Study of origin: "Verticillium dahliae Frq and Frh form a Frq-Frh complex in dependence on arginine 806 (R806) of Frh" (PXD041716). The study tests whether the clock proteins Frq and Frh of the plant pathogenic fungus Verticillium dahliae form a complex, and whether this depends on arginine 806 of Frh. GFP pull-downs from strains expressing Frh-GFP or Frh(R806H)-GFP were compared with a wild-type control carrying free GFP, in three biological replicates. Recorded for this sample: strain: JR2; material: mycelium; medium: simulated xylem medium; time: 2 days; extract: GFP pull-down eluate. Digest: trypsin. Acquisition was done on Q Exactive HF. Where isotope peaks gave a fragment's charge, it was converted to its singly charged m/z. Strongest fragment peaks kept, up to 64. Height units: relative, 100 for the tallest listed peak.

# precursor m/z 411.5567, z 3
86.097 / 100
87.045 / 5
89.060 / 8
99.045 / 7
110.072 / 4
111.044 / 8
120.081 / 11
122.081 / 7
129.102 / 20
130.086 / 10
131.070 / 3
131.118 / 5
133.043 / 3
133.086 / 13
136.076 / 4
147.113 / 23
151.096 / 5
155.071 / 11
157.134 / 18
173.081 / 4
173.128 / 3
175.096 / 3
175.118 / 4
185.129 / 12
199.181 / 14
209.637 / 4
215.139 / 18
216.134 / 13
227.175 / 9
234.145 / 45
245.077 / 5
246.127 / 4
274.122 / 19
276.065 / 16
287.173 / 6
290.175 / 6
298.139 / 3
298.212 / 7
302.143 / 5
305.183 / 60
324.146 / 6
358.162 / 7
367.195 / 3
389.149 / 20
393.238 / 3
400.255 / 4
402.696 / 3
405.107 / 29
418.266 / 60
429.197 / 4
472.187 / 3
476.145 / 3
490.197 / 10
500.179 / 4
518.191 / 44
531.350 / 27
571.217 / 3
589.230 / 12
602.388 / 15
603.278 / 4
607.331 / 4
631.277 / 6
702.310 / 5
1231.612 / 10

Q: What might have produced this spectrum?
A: IC(cam)DEIAIIASK [0.99]

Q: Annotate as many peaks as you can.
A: {"imm. L/I": 86.097, "y1-H2O": 129.102, "y1-NH3": 130.086, "imm. C(cam)": 133.043, "y1": 147.113, "internal-IA-CO": 157.134, "internal-IA": 185.129, "internal-II-CO": 199.181, "y4^2": 209.637, "y2-H2O": 216.134, "internal-II": 227.175, "y2": 234.145, "internal-DE": 245.077, "a2": 246.127, "b2": 274.122, "internal-C(cam)D": 276.065, "y3-H2O": 287.173, "internal-IAI": 298.212, "y3": 305.183, "internal-DEI": 358.162, "b3": 389.149, "y4-H2O": 400.255, "internal-C(cam)DE": 405.107, "y4": 418.266, "internal-DEIA": 429.197, "a4": 490.197, "b4-H2O": 500.179, "b4": 518.191, "y5": 531.350, "y6": 602.388, "a5": 603.278, "b5": 631.277, "b6": 702.310}

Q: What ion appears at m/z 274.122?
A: The signal at m/z 274.122 is annotated b2: the first 2 residues (IC), charge 1+.

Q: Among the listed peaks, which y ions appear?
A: y1, y2, y3, y4, y5 and y6.